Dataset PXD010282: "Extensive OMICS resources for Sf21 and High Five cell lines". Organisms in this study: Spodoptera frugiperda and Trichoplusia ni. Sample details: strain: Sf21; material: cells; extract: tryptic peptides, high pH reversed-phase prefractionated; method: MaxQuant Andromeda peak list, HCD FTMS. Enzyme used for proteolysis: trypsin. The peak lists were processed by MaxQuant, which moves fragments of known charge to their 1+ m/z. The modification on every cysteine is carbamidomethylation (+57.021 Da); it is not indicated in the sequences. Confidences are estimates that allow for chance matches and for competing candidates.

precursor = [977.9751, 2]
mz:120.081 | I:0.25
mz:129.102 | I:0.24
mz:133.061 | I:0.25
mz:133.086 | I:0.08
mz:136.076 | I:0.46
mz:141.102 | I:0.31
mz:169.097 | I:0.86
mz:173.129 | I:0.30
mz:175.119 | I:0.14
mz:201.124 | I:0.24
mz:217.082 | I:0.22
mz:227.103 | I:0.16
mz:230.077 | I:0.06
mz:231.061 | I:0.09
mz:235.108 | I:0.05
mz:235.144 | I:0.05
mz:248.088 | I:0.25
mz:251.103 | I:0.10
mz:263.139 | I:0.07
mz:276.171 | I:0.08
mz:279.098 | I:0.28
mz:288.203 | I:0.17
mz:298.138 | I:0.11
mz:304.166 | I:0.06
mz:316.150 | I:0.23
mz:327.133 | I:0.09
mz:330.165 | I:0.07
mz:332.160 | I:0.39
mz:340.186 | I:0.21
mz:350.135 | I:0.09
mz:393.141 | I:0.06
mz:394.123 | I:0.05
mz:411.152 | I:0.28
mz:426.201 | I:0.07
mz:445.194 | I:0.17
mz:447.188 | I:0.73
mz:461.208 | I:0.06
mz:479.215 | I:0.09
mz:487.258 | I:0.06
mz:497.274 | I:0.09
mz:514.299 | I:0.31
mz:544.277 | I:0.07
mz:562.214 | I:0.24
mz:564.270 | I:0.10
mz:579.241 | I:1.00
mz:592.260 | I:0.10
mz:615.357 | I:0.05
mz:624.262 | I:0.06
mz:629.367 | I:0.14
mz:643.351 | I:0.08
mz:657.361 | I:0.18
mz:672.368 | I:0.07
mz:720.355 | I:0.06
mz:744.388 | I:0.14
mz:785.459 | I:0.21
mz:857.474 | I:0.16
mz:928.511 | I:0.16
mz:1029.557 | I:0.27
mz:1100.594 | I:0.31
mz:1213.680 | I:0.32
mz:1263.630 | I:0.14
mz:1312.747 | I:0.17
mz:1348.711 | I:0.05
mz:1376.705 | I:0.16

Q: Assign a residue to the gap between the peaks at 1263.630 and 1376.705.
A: gap=113.075; residue=leucine or isoleucine (L/I); residue mass=113.084

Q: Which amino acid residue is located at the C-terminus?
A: Asparagine (N)

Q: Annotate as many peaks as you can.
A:
133.06: y1
248.09: y2
411.15: y3
579.24: y5
201.12: b2
330.17: b3
445.19: b4
592.26: b5
720.36: b6
1263.63: b11
1376.71: b12
230.08: y2-H2O
231.06: y2-NH3
393.14: y3-H2O
394.12: y3-NH3
562.21: y5-NH3
173.13: a2
564.27: a5
1348.71: a12
332.16: PAY internal
340.19: PEL internal
350.14: AYD internal
447.19: PAYD internal
487.26: PELF internal
544.28: PELFG internal
657.36: PELFGL internal
120.08: imm F
136.08: imm Y

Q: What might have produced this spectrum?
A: SLEDFKPELFGLPAYDN - high

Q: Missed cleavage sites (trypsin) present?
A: Missed sites: 0.

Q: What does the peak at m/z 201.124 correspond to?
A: The m/z 201.124 peak is b2, meaning the first 2 residues (SL), charge 1+.